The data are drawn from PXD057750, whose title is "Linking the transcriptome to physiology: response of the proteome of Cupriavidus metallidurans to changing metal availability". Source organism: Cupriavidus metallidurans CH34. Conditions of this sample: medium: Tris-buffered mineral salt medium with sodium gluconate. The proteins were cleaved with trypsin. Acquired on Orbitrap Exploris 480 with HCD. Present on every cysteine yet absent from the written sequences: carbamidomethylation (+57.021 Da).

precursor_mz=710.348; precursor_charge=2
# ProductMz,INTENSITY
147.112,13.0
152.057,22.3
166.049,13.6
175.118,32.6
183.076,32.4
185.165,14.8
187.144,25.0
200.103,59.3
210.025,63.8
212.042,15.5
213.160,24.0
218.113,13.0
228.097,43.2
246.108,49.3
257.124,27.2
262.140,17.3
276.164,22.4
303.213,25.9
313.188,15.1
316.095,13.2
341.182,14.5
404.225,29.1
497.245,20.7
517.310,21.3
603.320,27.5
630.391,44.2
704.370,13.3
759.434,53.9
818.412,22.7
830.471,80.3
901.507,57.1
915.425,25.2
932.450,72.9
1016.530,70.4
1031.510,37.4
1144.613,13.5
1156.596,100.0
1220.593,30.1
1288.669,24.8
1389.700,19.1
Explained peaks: 175.118 -> y1 +R, 276.164 -> y2 +T, 404.225 -> y3 +Q, 517.310 -> y4 +I, 630.391 -> y5 +L, 759.434 -> y6 +E, 830.471 -> y7 +A, 901.507 -> y8 +A, 1016.530 -> y9 +D, 1220.593 -> y11 +GM[Oxidation], 200.103 -> b2 +AQ, 257.124 -> b3 +G, 1156.596 -> y11-CH4SO, 183.076 -> b2-NH3
Proposed sequence: AQGM[Oxidation]DAAELIQTR (99%)
Share of listed intensity explained: 50%
Cleavages seen: 11 of 12
From protein: DUF1993 domain-containing protein (Rmet_1570, Q1LN23)
Neutral mass: 1418.681 Da